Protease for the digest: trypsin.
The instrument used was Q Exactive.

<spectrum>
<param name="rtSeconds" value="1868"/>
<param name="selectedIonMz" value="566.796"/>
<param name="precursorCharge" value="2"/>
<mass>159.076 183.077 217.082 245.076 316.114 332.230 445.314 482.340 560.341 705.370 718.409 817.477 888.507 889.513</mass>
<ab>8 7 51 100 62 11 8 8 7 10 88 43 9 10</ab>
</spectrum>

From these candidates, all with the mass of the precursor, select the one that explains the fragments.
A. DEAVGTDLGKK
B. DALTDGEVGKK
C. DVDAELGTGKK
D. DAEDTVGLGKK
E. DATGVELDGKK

Answer: A, DEAVGTDLGKK. Number of matched b and y ions: 8 for A, 2 for B, 1 for C, 4 for D and 2 for E.

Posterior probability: 99%
Assignments: 332.230 = y3, 445.314 = y4, 560.341 = y5, 718.409 = y7, 817.477 = y8, 888.507 = y9, 245.076 = b2, 316.114 = b3, 217.082 = a2, 159.076 = internal GT, 889.513 = y9 isotope